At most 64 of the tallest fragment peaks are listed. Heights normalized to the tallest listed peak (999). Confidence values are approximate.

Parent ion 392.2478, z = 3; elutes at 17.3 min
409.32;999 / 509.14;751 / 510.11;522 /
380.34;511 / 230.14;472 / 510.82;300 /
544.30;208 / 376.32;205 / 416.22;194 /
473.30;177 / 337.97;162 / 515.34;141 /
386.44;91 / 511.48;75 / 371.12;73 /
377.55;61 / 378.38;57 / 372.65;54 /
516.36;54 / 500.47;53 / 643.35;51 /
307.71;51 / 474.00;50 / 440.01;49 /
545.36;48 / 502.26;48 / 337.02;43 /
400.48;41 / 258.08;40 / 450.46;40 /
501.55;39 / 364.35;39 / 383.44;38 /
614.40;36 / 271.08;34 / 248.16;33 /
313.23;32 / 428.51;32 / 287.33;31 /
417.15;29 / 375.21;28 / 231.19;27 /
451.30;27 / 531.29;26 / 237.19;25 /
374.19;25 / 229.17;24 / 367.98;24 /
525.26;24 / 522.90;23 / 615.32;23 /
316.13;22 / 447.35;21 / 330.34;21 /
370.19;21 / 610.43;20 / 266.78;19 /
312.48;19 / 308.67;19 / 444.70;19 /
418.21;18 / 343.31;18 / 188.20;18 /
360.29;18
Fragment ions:
ion	m/z
y1	376.32
y5^2	380.34
b2	416.22
b3	473.30
b4	544.30
b5	643.35
y2-17	515.34
parent-18^3	386.44
b2 13C	417.15
y2-17 13C	516.36
b4 13C	545.36
Candidate sequences:
- (tmt)-GEGAVRK(tmt) [firm, 98%]
Elemental formula: C45[13C]8H93N13[15N]2O14
Calculated monoisotopic mass: 1173.7236 Da
Mass error: -1.7 ppm
Backbone bonds with an ion: 5 of 6
Order taken from the database: G1-E2

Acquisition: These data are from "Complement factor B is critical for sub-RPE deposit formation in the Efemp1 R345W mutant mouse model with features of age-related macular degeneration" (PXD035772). The sample originates from Mus musculus. Proteolysis: trypsin. Data were collected with CID fragmentation on Orbitrap Fusion Lumos. Low-resolution MS/MS; allow 0.5 m/z on fragment masses.